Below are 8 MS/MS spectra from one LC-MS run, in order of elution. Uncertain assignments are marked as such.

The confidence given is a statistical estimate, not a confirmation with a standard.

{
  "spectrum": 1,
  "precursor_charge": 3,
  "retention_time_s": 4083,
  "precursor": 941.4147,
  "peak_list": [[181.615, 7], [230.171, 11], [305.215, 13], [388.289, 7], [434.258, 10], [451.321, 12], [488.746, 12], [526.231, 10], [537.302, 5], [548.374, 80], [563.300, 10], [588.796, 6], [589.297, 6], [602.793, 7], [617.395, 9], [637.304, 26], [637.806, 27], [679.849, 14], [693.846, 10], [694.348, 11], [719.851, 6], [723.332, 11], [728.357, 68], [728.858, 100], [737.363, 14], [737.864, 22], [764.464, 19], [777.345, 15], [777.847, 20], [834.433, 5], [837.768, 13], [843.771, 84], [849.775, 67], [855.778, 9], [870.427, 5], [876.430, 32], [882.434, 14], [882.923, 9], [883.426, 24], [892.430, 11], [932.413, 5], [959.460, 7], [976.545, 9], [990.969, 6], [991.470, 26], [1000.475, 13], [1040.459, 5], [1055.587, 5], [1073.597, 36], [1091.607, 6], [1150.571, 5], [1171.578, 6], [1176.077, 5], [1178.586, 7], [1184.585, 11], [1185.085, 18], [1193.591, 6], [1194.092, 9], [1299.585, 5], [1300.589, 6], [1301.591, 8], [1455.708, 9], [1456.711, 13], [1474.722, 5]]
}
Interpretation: (tmtpro)-EEC(cam)PRPMS(ph)IS(ph)PPDFS(ph)PK(tmtpro) (very high, 99%)
Mass error: +2.4 ppm
Peaks accounted for:
451.321,y1 +K(tmtpro)
548.374,y2 +P
1171.578,y7
434.258,b1 +(tmtpro)-E
563.300,b2 +E
723.332,b3 +C(cam)
488.746,b5 2+ +PR
602.793,b7 2+ +PM
617.395,y3-H3PO4
764.464,y4-H3PO4
976.545,y6-H3PO4
1073.597,y7-H3PO4
537.302,y7-H3PO4 2+
959.460,b5-NH3
637.304,b8-H3PO4 2+
693.846,b9-H3PO4 2+
777.345,b10-H3PO4 2+
305.215,cleaved tag
637.806,b8-H3PO4 2+ M+1
694.348,b9-H3PO4 2+ M+1
777.847,b10-H3PO4 2+ M+1

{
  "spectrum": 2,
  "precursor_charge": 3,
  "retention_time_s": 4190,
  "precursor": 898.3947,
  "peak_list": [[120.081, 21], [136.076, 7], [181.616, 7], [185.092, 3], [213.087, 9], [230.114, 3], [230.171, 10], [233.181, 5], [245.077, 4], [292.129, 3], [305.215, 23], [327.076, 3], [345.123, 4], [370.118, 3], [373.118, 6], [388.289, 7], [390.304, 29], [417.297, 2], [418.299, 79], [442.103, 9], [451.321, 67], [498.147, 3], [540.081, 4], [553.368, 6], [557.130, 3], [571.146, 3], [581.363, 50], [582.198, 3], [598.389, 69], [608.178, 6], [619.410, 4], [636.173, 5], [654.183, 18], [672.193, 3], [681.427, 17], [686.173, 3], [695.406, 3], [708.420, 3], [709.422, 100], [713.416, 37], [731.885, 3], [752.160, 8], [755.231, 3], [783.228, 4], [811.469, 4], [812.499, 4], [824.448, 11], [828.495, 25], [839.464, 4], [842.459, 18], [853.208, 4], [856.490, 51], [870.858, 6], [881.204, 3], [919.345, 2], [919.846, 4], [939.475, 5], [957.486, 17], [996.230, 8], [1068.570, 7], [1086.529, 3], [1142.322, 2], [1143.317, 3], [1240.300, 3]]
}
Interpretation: (tmtpro)-IY(ph)HLPDAES(ph)DEDEDFK(tmtpro) with an M+2 precursor (moderate, 70%)
Peaks accounted for:
451.321,y1 +K(tmtpro)
598.389,y2 +F
713.416,y3 +D
842.459,y4 +E
957.486,y5 +D
1086.529,y6 +E
418.299,b1 +(tmtpro)-I
581.363,y2-NH3
695.406,y3-H2O
824.448,y4-H2O
939.475,y5-H2O
390.304,a1
185.092,internal PD-CO
213.087,internal PD
245.077,internal DE
120.081,immonium F
136.076,immonium Y
305.215,cleaved tag

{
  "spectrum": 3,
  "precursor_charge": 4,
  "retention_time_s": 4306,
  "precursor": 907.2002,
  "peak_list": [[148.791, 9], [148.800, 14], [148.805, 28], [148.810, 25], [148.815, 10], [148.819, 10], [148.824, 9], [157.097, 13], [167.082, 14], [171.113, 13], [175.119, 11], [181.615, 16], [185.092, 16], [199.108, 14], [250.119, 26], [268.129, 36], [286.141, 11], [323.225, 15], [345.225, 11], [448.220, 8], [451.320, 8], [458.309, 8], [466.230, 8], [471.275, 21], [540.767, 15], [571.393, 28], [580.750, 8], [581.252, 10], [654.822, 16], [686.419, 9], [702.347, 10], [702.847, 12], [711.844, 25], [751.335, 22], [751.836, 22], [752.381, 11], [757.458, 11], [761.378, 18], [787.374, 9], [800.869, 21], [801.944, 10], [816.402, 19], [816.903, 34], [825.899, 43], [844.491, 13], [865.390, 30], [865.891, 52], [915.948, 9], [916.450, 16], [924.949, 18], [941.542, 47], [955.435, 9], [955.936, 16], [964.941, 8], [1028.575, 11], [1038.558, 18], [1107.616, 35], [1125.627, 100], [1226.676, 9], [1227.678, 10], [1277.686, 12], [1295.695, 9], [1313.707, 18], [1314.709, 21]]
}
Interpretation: (tmtpro)-RDTSS(ph)NDINGGVEPTPSTVSTPSPSADLLGLR with an M+1 precursor (low, 45%) / (tmtpro)-RDTS(ph)SNDINGGVEPTPSTVSTPSPSADLLGLR with an M+1 precursor (low, 40%) / (tmtpro)-RDT(ph)SSNDINGGVEPTPSTVSTPSPSADLLGLR with an M+1 precursor (very low, 15%)
Localization is not certain.
Peaks accounted for (first sequence):
175.119,y1 +R
345.225,y3 +GL
458.309,y4 +L
571.393,y5 +L
686.419,y6 +D
757.458,y7 +A
844.491,y8 +S
941.542,y9 +P
471.275,y9 2+
1028.575,y10 +S
1125.627,y11 +P
1226.676,y12 +T
1313.707,y13 +S
580.750,b7 2+
751.335,b11 2+
800.869,b12 2+ +V
865.390,b13 2+ +E
1107.616,y11-H2O
1295.695,y13-H2O
702.347,b11-H3PO4 2+
816.402,b13-H3PO4 2+
955.435,b15-H2O 2+
955.936,b15-NH3 2+
157.097,internal GV
167.082,internal PS-H2O
171.113,internal LG
185.092,internal PS
199.108,internal PT
268.129,internal GVE-H2O
286.141,internal GVE
581.252,b7 2+ M+1
702.847,b11-H3PO4 2+ M+1
751.836,b11 2+ M+1
816.903,b13-H3PO4 2+ M+1
865.891,b13 2+ M+1
1227.678,y12 M+1
1314.709,y13 M+1

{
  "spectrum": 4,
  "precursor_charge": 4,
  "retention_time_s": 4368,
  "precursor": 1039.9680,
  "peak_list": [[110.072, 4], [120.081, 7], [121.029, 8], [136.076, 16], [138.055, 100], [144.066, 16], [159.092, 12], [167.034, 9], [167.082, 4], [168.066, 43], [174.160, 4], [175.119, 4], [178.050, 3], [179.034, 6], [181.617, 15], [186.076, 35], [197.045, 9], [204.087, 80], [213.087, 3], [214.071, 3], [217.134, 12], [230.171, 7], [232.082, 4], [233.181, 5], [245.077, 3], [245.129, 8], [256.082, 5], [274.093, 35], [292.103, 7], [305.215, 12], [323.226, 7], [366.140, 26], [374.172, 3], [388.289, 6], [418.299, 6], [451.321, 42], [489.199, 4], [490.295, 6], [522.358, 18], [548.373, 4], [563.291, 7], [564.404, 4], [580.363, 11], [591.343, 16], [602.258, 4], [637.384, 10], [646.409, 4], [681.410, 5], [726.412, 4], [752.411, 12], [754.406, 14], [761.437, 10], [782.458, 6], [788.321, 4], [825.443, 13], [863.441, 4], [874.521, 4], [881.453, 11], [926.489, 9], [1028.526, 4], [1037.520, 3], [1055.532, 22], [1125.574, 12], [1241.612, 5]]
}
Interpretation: (tmtpro)-GQTYATEWSDDESGNPFGGNEAN(deam)GGANPFEDDAK(tmtpro) (low, 55%) / (tmtpro)-GQTYATEWSDDESGN(deam)PFGGNEANGGANPFEDDAK(tmtpro) (very low, 10%) / (tmtpro)-GQTYATEWSDDESGNPFGGN(deam)EANGGANPFEDDAK(tmtpro) (very low, 10%) / (tmtpro)-GQTYATEWSDDESGNPFGGNEANGGAN(deam)PFEDDAK(tmtpro) (very low, 10%)
Peaks accounted for (first sequence):
451.321,y1 +K(tmtpro)
522.358,y2 +A
637.384,y3 +D
752.411,y4 +D
881.453,y5 +E
1028.526,y6 +F
1125.574,y7 +P
563.291,y7 2+
490.295,b2 +(tmtpro)-GQ
591.343,b3 +T
754.406,b4 +Y
825.443,b5 +A
926.489,b6 +T
1055.532,b7 +E
1241.612,b8 +W
863.441,y5-H2O
1037.520,b7-H2O
726.412,a4
374.172,internal PFE
489.199,internal PFED
602.258,internal PFGGNE
120.081,immonium F
136.076,immonium Y
159.092,immonium W
305.215,cleaved tag

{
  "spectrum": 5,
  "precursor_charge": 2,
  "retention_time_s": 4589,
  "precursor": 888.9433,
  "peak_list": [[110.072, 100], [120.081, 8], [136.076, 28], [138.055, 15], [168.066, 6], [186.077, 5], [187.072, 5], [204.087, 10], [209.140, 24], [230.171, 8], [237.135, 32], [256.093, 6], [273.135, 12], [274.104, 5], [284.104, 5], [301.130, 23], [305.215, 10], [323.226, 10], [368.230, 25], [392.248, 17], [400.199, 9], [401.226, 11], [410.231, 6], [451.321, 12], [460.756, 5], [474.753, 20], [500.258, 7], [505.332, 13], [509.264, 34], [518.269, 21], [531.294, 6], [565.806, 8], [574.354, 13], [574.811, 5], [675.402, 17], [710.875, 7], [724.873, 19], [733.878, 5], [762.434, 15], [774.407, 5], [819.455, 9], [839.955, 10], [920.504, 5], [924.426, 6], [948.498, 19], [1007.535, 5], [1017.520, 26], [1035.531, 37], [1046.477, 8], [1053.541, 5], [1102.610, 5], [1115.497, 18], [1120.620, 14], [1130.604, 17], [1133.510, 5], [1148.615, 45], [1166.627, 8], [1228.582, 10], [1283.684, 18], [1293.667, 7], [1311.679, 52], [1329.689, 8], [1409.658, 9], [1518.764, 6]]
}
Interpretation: (tmtpro)-SLS(ph)TSGESLYHVL (high, 85%) / (tmtpro)-SLSTS(ph)GESLYHVL (very low, 5%) / (tmtpro)-SLST(ph)SGESLYHVL (very low, 5%)
Localization is not certain.
Mass error: +3.0 ppm
Peaks accounted for (first sequence):
368.230,y3 +HVL
531.294,y4 +Y
392.248,b1 +(tmtpro)-S
505.332,b2 +L
1046.477,b7
1133.510,b8 +S
1409.658,b10 +LY
574.354,b3-H3PO4
675.402,b4-H3PO4
762.434,b5-H3PO4
819.455,b6-H3PO4
948.498,b7-H3PO4
1035.531,b8-H3PO4
1115.497,b8-H2O
1148.615,b9-H3PO4
1228.582,b9-H2O
1311.679,b10-H3PO4
724.873,b11-H3PO4 2+
774.407,b12-H3PO4 2+
839.955,precursor-H3PO4 2+
187.072,internal GE
209.140,internal HV-CO
237.135,internal HV
256.093,internal SGE-H2O
273.135,internal YH-CO
274.104,internal SGE
301.130,internal YH
400.199,internal YHV
110.072,immonium H
136.076,immonium Y
305.215,cleaved tag

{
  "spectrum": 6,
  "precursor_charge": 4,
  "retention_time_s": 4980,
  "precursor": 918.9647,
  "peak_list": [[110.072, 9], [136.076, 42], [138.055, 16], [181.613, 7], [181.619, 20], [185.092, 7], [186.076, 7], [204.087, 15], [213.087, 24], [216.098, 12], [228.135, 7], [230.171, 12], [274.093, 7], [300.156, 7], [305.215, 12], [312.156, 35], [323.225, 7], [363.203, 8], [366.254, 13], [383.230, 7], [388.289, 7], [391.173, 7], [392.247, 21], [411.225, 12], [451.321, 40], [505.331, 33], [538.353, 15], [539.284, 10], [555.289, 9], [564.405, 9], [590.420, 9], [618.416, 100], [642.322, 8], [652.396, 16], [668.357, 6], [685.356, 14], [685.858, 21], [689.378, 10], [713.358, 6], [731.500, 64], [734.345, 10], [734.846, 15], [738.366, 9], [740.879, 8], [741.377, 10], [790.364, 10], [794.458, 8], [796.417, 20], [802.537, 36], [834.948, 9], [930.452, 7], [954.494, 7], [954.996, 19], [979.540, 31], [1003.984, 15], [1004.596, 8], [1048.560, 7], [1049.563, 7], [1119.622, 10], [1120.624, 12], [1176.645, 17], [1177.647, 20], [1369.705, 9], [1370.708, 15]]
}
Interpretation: (tmtpro)-SLLLADSN(deam)GYTNLPDVVQPS(ph)HSPTENSK(tmtpro) (high, 90%)
Mass error: +2.2 ppm
Peaks accounted for:
451.321,y1 +K(tmtpro)
538.353,y2 +S
652.396,y3 +N
979.540,y6 +PTE
734.345,y10 2+
392.247,b1 +(tmtpro)-S
505.331,b2 +L
618.416,b3 +L
731.500,b4 +L
802.537,b5 +A
1004.596,b7 +DS
1119.622,b8 +N(deam)
1176.645,b9 +G
1048.560,y7-H2O
1369.705,y10-H3PO4
685.356,y10-H3PO4 2+
954.494,y15-H3PO4 2+
590.420,a3
185.092,internal SP
213.087,internal PD
216.098,internal TN
228.135,internal NL
300.156,internal LAD
312.156,internal PDV
411.225,internal PDVV
539.284,internal PDVVQ
110.072,immonium H
136.076,immonium Y
305.215,cleaved tag
685.858,y10-H3PO4 2+ M+1
734.846,y10 2+ M+1
1049.563,y7-H2O M+1
1120.624,b8 M+1
1177.647,b9 M+1

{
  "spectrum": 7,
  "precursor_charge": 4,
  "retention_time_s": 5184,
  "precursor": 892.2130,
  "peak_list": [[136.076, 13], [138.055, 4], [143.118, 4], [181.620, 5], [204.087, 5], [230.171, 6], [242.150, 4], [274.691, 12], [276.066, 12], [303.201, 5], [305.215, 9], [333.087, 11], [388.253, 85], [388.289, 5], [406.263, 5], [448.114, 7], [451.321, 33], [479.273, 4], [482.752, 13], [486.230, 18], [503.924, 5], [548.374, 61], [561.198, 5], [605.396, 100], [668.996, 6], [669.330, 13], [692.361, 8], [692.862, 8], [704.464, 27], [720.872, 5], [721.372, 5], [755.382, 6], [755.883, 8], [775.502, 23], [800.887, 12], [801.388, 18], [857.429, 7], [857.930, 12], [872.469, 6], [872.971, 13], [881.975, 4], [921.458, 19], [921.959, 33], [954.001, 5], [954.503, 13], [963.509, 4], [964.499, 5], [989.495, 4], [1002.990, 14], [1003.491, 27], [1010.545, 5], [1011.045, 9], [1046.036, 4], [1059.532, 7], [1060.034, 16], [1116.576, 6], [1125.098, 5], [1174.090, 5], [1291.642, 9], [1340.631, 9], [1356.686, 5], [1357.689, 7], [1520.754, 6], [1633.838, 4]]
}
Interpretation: (tmtpro)-T(ph)PPQRPPPQGC(cam)LQYILDC(cam)N(deam)GIAVGPK(tmtpro) (high, 90%)
Mass error: +3.1 ppm
Peaks accounted for:
451.321,y1 +K(tmtpro)
548.374,y2 +P
274.691,y2 2+
605.396,y3 +G
303.201,y3 2+
704.464,y4 +V
775.502,y5 +A
388.253,y5 2+
486.230,b1 +(tmtpro)-T(ph)
964.499,b5
482.752,b5 2+
692.361,b9 2+
720.872,b10 2+ +G
800.887,b11 2+ +C(cam)
857.429,b12 2+ +L
921.458,b13 2+ +Q
1002.990,b14 2+ +Y
1059.532,b15 2+ +I
872.469,b13-H3PO4 2+
954.001,b14-H3PO4 2+
1010.545,b15-H3PO4 2+
242.150,internal LQ
276.066,internal DC(cam)
333.087,internal C(cam)N(deam)G
448.114,internal DC(cam)N(deam)G
479.273,internal PPQR
136.076,immonium Y
305.215,cleaved tag
692.862,b9 2+ M+1
721.372,b10 2+ M+1
801.388,b11 2+ M+1
857.930,b12 2+ M+1
872.971,b13-H3PO4 2+ M+1
921.959,b13 2+ M+1
1003.491,b14 2+ M+1
1011.045,b15-H3PO4 2+ M+1
1060.034,b15 2+ M+1

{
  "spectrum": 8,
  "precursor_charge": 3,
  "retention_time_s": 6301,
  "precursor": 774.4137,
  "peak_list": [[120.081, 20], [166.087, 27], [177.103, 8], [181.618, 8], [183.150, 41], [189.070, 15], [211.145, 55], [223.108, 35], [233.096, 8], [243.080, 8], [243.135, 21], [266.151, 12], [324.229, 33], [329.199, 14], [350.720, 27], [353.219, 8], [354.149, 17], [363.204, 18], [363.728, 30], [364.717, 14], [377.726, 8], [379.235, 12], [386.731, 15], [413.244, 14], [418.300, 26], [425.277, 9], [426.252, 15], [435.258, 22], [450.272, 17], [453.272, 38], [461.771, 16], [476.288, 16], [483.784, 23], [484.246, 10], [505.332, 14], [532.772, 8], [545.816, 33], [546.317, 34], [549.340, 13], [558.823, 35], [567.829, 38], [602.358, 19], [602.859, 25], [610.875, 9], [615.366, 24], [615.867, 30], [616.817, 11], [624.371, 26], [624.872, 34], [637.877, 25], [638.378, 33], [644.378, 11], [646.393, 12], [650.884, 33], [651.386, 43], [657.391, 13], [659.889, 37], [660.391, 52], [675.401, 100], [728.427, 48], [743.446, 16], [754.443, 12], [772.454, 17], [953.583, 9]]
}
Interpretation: (tmtpro)-LSTS(ph)PPPPAIAVPLLEMGF (moderate, 80%) / (tmtpro)-LST(ph)SPPPPAIAVPLLEMGF (very low, 10%)
Localization is not certain.
Peaks accounted for (first sequence):
166.087,y1 +F
223.108,y2 +G
354.149,y3 +M
418.300,b1 +(tmtpro)-L
505.332,b2 +S
675.401,b4-H3PO4
772.454,b5-H3PO4
120.081,immonium F

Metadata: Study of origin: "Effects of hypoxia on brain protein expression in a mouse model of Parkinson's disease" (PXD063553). The sample analysed here came from Mus musculus. The study tests whether chronic continuous hypoxia (11% oxygen) prevents neurodegeneration in a mouse Parkinson's disease model made by intrastriatal injection of alpha-synuclein preformed fibrils, with alpha-synuclein monomer as the control. Substantia nigra proteomes and phosphoproteomes from four groups (monomer or fibril injection, each under normoxia or hypoxia) were quantified by TMTpro multiplexing. Substantia nigra lysed in urea/SDS EPPS buffer, reduced, alkylated, SP3 cleanup, Lys-C/trypsin digestion, TMTpro labelling and pooling; Fe-NTA phosphopeptide enrichment, flow-through for total proteome with basic reversed-phase fractionation; Orbitrap Fusion Lumos/Eclipse LC-MS/MS. Conditions of this sample: strain: C57BL/6J; material: substantia nigra; extract: phosphopeptide enrichment (Fe-NTA); method: TMTpro multiplex, Orbitrap LC-MS/MS; mixed conditions: alpha-synuclein monomer or preformed fibril injection, normoxia (21% oxygen) or hypoxia (11% oxygen). Protease for the digest: trypsin. Dissociation method: HCD.